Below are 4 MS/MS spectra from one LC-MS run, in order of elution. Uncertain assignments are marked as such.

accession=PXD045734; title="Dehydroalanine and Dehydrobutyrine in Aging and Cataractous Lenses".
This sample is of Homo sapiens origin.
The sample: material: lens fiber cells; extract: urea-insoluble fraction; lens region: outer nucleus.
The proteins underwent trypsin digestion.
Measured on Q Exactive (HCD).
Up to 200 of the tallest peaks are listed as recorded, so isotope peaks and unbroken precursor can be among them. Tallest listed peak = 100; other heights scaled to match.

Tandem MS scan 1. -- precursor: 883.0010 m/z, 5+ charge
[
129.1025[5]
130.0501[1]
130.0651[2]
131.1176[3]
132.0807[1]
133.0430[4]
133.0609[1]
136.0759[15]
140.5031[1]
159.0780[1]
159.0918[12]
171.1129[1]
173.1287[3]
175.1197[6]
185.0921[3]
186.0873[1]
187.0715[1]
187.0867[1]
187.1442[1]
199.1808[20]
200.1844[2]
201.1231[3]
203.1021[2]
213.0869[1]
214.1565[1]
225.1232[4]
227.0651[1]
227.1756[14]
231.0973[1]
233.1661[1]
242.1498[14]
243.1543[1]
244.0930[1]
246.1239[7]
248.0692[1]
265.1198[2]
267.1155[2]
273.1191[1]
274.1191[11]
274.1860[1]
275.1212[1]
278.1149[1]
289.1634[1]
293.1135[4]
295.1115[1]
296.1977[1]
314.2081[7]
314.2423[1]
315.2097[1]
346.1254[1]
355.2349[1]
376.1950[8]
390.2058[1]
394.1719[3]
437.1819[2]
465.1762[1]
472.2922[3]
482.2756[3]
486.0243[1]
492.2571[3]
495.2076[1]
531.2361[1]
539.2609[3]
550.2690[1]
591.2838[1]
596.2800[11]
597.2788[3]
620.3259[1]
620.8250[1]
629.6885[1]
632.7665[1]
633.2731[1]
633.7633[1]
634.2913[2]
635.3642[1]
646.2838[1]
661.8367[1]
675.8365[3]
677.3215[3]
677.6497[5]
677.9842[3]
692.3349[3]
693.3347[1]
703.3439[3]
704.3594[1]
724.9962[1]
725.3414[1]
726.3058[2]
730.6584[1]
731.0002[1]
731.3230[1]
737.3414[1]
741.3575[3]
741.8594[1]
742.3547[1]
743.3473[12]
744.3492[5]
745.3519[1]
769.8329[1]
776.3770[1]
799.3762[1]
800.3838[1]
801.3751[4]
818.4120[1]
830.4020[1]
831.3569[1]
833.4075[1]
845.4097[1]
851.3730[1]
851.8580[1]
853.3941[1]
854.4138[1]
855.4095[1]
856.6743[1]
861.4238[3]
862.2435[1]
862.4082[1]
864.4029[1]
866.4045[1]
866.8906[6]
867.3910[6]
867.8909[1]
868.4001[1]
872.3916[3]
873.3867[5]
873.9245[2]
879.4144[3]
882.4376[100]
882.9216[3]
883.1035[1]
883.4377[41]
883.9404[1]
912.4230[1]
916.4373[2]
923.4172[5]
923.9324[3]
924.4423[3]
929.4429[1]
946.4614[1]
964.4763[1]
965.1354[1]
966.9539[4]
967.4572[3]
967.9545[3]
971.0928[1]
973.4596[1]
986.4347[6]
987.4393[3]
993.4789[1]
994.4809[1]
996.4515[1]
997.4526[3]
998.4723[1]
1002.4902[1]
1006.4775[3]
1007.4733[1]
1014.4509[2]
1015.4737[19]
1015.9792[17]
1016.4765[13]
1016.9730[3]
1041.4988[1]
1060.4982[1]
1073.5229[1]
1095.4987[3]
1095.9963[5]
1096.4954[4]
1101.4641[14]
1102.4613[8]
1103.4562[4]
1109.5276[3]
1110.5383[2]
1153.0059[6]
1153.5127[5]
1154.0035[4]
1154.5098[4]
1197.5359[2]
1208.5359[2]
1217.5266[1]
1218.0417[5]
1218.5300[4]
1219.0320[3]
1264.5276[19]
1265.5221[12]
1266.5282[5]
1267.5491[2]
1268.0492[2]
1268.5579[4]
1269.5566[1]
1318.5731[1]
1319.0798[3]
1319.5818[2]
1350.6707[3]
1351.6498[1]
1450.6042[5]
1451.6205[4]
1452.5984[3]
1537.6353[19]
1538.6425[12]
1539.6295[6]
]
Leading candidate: IQIFEKGDFSGQMYETTEDC(cam)PSIMEQFHMREIHSC(cam)K as its M+2 isotope
ID confidence: 0.90
Calculated mass: 4407.9367 Da; Observed mass: 4409.969 Da (M+2 peak)
Fragment matches: 129.1025 y1-H2O | 133.0430 imm(C(cam)) | 136.0759 imm(Y) | 214.1565 a2 | 225.1232 b2-NH3 | 242.1498 b2 | 243.1543 b2 iso1 | 273.1191 internal SGQ | 346.1254 internal TED | 355.2349 b3 | 390.2058 internal IFE | 394.1719 y3 | 495.2076 internal YETT | 531.2361 y4 | 675.8365 b12 2+ | 677.3215 y16 3+ | 677.6497 y16 3+ iso1 | 677.9842 y16 3+ iso2 | 730.6584 y17 3+ | 741.3575 b13 2+ | 741.8594 b13 2+ iso1 | 742.3547 b13 2+ iso2 | 801.3751 y12 2+ | 866.8906 y13 2+ | 867.3910 y13 2+ iso1 | 867.8909 y13 2+ iso2 | 868.4001 y13 2+ iso3 | 966.9539 y15 2+ | 967.4572 y15 2+ iso1 | 967.9545 y15 2+ iso2 | 1006.4775 y16-H2O 2+ | 1015.4737 y16 2+ | 1015.9792 y16 2+ iso1 | 1016.4765 y16 2+ iso2 | 1016.9730 y16 2+ iso3 | 1060.4982 y8 | 1095.4987 y17 2+ | 1095.9963 y17 2+ iso1 | 1096.4954 y17 2+ iso2 | 1153.0059 y18 2+ | 1153.5127 y18 2+ iso1 | 1208.5359 y19-H2O 2+ | 1217.5266 y19 2+ | 1318.5731 y21 2+ | 1319.0798 y21 2+ iso1 | 1319.5818 y21 2+ iso2 | 1350.6707 b12

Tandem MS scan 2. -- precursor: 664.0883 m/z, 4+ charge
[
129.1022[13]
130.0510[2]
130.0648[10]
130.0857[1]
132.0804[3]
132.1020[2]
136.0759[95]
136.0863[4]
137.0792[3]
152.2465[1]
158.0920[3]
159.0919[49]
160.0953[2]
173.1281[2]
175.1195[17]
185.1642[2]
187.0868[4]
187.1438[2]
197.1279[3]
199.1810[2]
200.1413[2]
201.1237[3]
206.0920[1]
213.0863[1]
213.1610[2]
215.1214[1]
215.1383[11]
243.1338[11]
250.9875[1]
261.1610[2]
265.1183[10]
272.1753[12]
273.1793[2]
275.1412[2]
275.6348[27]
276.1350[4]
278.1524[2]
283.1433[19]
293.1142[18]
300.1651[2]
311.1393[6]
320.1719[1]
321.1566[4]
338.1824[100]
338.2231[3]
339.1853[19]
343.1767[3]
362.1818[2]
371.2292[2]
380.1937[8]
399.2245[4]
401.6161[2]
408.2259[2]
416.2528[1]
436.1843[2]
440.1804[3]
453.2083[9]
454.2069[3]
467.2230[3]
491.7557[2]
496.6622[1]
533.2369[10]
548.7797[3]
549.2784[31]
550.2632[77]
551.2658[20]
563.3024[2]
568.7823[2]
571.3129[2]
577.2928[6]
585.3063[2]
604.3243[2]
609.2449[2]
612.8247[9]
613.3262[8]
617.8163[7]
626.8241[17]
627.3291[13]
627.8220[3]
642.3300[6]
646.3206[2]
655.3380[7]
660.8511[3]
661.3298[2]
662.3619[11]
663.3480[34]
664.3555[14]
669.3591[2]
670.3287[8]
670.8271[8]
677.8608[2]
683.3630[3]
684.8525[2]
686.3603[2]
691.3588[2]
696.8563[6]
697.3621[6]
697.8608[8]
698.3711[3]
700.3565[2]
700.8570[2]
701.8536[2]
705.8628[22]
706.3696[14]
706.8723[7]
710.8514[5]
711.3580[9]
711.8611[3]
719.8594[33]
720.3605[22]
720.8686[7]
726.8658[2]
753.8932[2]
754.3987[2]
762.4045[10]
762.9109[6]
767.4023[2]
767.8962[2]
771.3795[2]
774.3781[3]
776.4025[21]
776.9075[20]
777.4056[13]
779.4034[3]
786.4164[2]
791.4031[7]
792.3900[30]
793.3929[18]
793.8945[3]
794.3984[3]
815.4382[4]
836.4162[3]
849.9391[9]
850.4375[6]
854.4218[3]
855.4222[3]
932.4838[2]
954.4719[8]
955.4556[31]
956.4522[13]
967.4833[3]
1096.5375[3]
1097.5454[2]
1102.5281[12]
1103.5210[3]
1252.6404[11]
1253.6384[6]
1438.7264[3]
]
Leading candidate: EIHSC(cam)KVLEGVWIFYELPN(deam)YR
ID confidence: 0.99
Calculated mass: 2652.3046 Da; Observed mass: 2652.324 Da
Fragment matches: 136.0759 imm(Y) | 137.0792 imm(Y) iso1 | 158.0920 y1-NH3 | 159.0919 imm(W) | 160.0953 imm(W) iso1 | 175.1195 y1 | 185.1642 internal VL-CO | 213.0863 internal PN(deam) | 213.1610 internal VL | 215.1383 a2 | 243.1338 b2 | 261.1610 internal IF | 265.1183 internal YE-CO | 275.6348 y4 2+ | 276.1350 y4 2+ iso1 | 283.1433 internal FY-CO | 293.1142 internal YE | 311.1393 internal FY | 320.1719 y2-H2O | 321.1566 y2-NH3 | 338.1824 y2 | 339.1853 y2 iso1 | 343.1767 internal GVW | 362.1818 b3-H2O | 380.1937 b3 | 399.2245 internal VLEG | 436.1843 y3-NH3 | 440.1804 internal FYE | 453.2083 y3 | 467.2230 b4 | 533.2369 y4-NH3 | 548.7797 b9 2+ | 550.2632 y4 | 551.2658 y4 iso1 | 568.7823 b10-NH3 2+ | 577.2928 b10 2+ | 609.2449 b5-H2O | 617.8163 b11-H2O 2+ | 626.8241 b11 2+ | 627.3291 b11 2+ iso1 | 646.3206 y5-NH3 | 710.8514 b12-H2O 2+ | 711.3580 b12-NH3 2+ | 711.8611 b12-NH3 2+ iso1 | 719.8594 b12 2+ | 720.3605 b12 2+ iso1 | 720.8686 b12 2+ iso2 | 767.4023 b13-H2O 2+ | 767.8962 b13-NH3 2+ | 774.3781 y6-H2O | 776.4025 b13 2+ | 776.9075 b13 2+ iso1 | 777.4056 b13 2+ iso2 | 779.4034 y12 2+ | 792.3900 y6 | 793.3929 y6 iso1 | 794.3984 y6 iso2 | 836.4162 b7-H2O | 849.9391 b14 2+ | 850.4375 b14 2+ iso1 | 854.4218 b7 | 855.4222 b7 iso1 | 955.4556 y7 | 956.4522 y7 iso1 | 1096.5375 b9 | 1097.5454 b9 iso1 | 1102.5281 y8 | 1252.6404 b11 | 1253.6384 b11 iso1 | 1438.7264 b12

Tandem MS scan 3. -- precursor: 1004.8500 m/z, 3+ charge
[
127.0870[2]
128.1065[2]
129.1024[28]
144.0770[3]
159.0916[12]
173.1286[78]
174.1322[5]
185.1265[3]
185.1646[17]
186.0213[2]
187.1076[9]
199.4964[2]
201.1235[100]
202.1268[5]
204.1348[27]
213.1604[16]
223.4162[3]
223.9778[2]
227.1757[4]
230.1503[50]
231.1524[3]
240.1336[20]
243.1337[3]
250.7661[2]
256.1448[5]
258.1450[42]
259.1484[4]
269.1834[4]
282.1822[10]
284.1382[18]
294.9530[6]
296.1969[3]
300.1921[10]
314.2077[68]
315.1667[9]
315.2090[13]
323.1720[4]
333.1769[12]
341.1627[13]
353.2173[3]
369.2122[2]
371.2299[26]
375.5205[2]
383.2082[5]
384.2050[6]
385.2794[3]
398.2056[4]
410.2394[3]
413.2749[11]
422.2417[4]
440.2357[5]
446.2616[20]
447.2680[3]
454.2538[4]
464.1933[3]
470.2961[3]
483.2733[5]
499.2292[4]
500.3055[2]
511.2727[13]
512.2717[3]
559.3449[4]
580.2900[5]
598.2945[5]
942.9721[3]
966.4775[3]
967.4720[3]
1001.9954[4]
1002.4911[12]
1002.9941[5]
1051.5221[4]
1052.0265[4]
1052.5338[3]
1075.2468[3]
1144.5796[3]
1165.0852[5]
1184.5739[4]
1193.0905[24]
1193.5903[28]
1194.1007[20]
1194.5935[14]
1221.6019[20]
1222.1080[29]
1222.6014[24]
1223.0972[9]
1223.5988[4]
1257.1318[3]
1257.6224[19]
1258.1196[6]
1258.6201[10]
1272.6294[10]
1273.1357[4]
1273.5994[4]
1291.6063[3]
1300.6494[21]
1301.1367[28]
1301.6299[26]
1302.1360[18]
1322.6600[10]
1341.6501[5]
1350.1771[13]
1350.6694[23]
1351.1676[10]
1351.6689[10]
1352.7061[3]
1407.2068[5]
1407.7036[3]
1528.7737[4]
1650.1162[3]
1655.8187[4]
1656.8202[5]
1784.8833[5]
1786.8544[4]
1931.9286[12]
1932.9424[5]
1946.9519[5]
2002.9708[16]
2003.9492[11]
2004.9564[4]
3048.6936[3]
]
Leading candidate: SIIVSAGPWVAFEQSNFRGEMFILEK(cam)
ID confidence: 0.70
Could also be: something unlisted 0.30
Observed mass: 3011.528 Da
Fragment matches: 159.0916 imm(W) | 173.1286 a2 | 174.1322 a2 iso1 | 185.1646 internal IV-CO | 187.1076 y1-NH3 | 201.1235 b2 | 202.1268 b2 iso1 | 204.1348 y1 | 213.1604 internal IV | 227.1757 internal II | 240.1336 internal VSA-H2O | 243.1337 internal LE | 256.1448 internal PW-CO | 258.1450 internal VSA | 259.1484 internal VSA iso1 | 282.1822 internal IVS-H2O | 284.1382 internal PW | 296.1969 b3-H2O | 300.1921 internal IVS | 314.2077 b3 | 315.1667 y2-H2O | 315.2090 b3 iso1 | 333.1769 y2 | 341.1627 internal GPW | 371.2299 internal IVSA | 383.2082 internal PWV | 385.2794 a4 | 413.2749 b4 | 446.2616 y3 | 447.2680 y3 iso1 | 500.3055 b5 | 559.3449 y4 | 966.4775 y15 2+ | 1001.9954 y16 2+ | 1051.5221 y17 2+ | 1052.0265 y17 2+ iso1 | 1052.5338 y17 2+ iso2 | 1144.5796 y18 2+ | 1184.5739 y19-NH3 2+ | 1193.0905 y19 2+ | 1193.5903 y19 2+ iso1 | 1194.1007 y19 2+ iso2 | 1194.5935 y19 2+ iso3 | 1221.6019 y20 2+ | 1222.1080 y20 2+ iso1 | 1222.6014 y20 2+ iso2 | 1223.0972 y20 2+ iso3 | 1257.1318 y21 2+ | 1300.6494 y22 2+ | 1341.6501 y23-NH3 2+ | 1350.1771 y23 2+ | 1350.6694 y23 2+ iso1 | 1351.1676 y23 2+ iso2 | 1351.6689 y23 2+ iso3 | 1655.8187 y13 | 1656.8202 y13 iso1 | 1784.8833 y14 | 1931.9286 y15 | 1932.9424 y15 iso1 | 2002.9708 y16

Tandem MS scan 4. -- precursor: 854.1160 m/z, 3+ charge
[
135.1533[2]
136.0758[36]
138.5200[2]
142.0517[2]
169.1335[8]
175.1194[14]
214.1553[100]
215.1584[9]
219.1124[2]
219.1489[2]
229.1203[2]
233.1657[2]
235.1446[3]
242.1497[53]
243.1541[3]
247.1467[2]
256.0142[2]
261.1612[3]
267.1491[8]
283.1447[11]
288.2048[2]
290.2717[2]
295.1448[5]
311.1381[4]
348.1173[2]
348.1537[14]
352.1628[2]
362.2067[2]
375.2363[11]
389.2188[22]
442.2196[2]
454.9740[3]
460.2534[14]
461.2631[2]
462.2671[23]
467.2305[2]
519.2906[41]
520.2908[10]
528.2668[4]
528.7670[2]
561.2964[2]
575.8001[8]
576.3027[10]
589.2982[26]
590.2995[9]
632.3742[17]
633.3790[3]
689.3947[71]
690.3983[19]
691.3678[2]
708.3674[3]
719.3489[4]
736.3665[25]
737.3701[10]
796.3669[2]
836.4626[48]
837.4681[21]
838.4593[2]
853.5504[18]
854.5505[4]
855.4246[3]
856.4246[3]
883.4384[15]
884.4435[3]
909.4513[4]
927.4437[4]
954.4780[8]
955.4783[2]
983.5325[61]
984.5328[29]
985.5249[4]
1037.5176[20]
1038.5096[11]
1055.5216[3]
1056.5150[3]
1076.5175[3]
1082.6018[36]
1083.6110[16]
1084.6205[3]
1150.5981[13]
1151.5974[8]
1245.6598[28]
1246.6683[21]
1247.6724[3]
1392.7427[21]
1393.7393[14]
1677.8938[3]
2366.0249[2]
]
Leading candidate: (cam)-AIFAEFFATLFYVFFGLGSSLR
ID confidence: 0.70
Could also be: something unlisted 0.30
Observed mass: 2559.326 Da
Fragment matches: 136.0758 imm(Y) | 175.1194 y1 | 214.1553 a2 | 215.1584 a2 iso1 | 219.1124 internal FA | 219.1489 internal VF-CO | 233.1657 internal IF-CO | 242.1497 b2 | 243.1541 b2 iso1 | 247.1467 internal VF | 261.1612 internal IF | 267.1491 internal FF-CO | 283.1447 internal FY-CO | 288.2048 y2 | 295.1448 internal FF | 311.1381 internal FY | 348.1537 internal FAE | 362.2067 internal TLF | 375.2363 y3 | 389.2188 b3 | 460.2534 b4 | 462.2671 y4 | 467.2305 internal FFAT | 519.2906 y5 | 520.2908 y5 iso1 | 589.2982 b5 | 590.2995 b5 iso1 | 632.3742 y6 | 633.3790 y6 iso1 | 689.3947 y7 | 690.3983 y7 iso1 | 708.3674 a6 | 736.3665 b6 | 737.3701 b6 iso1 | 836.4626 y8 | 837.4681 y8 iso1 | 883.4384 b7 | 884.4435 b7 iso1 | 954.4780 b8 | 955.4783 b8 iso1 | 983.5325 y9 | 984.5328 y9 iso1 | 1037.5176 b9-H2O | 1055.5216 b9 | 1082.6018 y10 | 1083.6110 y10 iso1 | 1084.6205 y10 iso2 | 1150.5981 b10-H2O | 1151.5974 b10-H2O iso1 | 1245.6598 y11 | 1246.6683 y11 iso1 | 1247.6724 y11 iso2 | 1392.7427 y12 | 1393.7393 y12 iso1 | 1677.8938 y15